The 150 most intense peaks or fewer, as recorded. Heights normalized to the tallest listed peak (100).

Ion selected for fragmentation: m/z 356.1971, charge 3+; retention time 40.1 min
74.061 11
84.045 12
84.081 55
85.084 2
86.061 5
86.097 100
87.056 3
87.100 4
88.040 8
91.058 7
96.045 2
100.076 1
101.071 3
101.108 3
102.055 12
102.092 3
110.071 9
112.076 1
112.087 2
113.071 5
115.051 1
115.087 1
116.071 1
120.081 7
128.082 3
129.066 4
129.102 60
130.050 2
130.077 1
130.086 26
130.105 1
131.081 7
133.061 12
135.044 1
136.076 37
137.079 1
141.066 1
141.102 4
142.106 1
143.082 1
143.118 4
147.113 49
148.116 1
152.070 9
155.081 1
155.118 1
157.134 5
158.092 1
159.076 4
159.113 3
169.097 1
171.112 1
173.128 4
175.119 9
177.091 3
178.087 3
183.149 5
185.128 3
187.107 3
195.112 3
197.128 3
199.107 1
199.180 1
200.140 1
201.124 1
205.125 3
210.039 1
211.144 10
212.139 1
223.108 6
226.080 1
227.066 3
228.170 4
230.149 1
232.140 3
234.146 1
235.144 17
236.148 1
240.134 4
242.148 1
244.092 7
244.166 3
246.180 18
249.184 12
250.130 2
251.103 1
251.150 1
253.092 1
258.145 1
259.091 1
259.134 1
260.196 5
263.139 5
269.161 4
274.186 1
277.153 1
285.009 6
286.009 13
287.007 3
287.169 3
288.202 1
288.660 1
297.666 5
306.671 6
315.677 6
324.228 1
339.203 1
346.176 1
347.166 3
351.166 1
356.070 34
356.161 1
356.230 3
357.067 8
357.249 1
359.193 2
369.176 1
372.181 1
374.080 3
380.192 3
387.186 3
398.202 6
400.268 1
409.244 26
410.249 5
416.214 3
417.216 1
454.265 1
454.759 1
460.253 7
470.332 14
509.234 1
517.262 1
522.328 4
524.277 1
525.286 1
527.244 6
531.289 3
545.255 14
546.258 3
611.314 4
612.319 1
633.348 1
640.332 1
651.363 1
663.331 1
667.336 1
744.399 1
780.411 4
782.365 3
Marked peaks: 74.06 y1²⁺; 84.05 Imm-E-H2O; 84.08 Imm-K-NH3; 85.08 Imm-K-NH3 isotope; 86.10 Imm-L/I; 87.10 Imm-L/I isotope; 101.11 Imm-K; 102.06 Imm-E; 129.10 y1-H2O; 130.09 y1-NH3; 131.08 a2; 136.08 Imm-Y; 137.08 Imm-Y isotope; 141.07 b2-H2O; 147.11 y1; 148.12 y1 isotope; 159.08 b2; 205.13 y3²⁺; 212.14 internal TK-H2O; 228.17 y2-H2O; 230.15 internal TK; 235.14 internal YV-CO; 236.15 internal YV-CO isotope; 240.13 internal KE-H2O; 246.18 y2; 258.15 internal KE; 259.09 internal EE; 263.14 internal YV; 269.16 b3-H2O; 277.15 internal IY; 287.17 b3; 359.19 internal TKE; 369.18 internal KEE-H2O; 387.19 internal KEE; 398.20 b4-H2O; 409.24 y3; 410.25 y3 isotope; 416.21 b4; 417.22 b4 isotope; 454.76 y7²⁺; 517.26 a5; 522.33 y4; 527.24 b5-H2O; 545.26 b5; 546.26 b5 isotope; 640.33 b6-H2O; 780.41 y6
Candidates:
* GTKEEIYVK (99%)
Modifications: none | Chemical formula: C48H79N11O16 | Theoretical neutral mass: 1065.5706 Da | Intensity explained: 60% | Backbone bonds with an ion: 7 of 8 | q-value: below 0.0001 | Protein match: Signal peptidase complex subunit 2 (SPC2, Q04969)

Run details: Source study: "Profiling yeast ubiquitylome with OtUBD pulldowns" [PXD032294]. The biological material was derived from Saccharomyces cerevisiae. Experimental condition: material: whole cell lysate, affinity pulldown eluate; medium: YPD; time: mid-exponential phase. The digest was prepared with trypsin. These spectra were measured on Q Exactive.